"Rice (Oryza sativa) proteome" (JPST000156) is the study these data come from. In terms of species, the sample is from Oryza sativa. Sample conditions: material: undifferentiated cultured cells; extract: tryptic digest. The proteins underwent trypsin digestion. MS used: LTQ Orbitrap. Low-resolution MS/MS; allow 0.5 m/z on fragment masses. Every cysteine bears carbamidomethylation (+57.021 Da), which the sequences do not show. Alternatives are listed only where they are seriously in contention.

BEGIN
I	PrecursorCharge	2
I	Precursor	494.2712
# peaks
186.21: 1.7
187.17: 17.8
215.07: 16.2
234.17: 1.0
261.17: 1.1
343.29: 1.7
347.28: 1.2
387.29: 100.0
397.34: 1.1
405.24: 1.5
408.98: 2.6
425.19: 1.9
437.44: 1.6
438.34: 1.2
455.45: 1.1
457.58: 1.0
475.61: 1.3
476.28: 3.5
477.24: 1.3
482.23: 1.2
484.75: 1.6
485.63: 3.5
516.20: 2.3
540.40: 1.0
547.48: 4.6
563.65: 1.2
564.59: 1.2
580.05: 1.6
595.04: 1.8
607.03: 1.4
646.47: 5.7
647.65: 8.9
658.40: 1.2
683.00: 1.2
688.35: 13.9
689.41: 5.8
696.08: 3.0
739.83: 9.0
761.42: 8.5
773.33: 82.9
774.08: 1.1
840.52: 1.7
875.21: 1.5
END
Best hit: TLPLEAESK
Conf.: 0.75
Other possibilities: anything else - 0.25
Peak labels: y7 = 773.33, y7++ = 387.29, b2 = 215.07, a2 = 187.17